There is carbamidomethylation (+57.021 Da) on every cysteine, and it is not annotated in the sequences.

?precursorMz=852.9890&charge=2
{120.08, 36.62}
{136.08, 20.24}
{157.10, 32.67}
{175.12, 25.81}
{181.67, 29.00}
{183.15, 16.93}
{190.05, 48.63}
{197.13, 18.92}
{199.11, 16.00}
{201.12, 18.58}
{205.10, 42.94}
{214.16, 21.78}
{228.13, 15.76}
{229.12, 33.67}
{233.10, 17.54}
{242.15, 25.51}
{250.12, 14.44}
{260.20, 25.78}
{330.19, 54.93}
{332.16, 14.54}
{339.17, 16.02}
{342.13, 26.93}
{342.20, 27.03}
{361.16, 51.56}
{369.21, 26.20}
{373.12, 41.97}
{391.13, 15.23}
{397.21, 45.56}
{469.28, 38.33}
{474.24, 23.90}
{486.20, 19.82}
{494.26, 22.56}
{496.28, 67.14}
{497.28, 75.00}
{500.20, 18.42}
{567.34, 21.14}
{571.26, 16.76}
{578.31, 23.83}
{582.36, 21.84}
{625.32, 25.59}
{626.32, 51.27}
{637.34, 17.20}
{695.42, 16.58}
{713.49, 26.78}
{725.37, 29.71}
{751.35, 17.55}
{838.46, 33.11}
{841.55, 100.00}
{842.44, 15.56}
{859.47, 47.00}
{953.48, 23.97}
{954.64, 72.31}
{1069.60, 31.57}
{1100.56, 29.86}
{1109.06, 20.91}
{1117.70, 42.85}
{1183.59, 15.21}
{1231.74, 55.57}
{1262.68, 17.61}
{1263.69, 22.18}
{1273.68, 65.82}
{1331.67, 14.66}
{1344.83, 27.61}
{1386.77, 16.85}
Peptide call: TMQLNYLGAVQLILK
Conf.: 99%
Not ruled out: nothing close
Modifications: none
Precursor mass error: -0.6 ppm
Intensity explained: 30%
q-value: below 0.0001
Residues whose order the peaks leave open: T1-M2, G8-A9, V10-I13, L14-K15
Marked peaks: imm(Y) 136.08, a(2) 205.10, int GAV 228.13, b(2) 233.10, int LGA 242.15, y(2) 260.20, b(3) 361.16, b(4) 474.24, b(5)-NH3 571.26, y(6) 713.49, b(6) 751.35, y(8) 841.55, y(9) 954.64, y(10) 1117.70, y(11) 1231.74, y(12) 1344.83
Probably mixed in: LDLPEDASPAYLGFNLFQHAIAR/3 at m/z 853.44, with y(1) 175.12, b(2) 229.12, b(3) 342.20, y(5) 567.34, y(9) 1069.60, y(11) 1273.68, y(12) 1386.77

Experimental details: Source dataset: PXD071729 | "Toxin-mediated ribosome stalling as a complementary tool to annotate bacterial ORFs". The analysed material came from Mycobacterium tuberculosis H37Rv. Digestion enzyme: trypsin. For these measurements the instrument was Orbitrap Eclipse.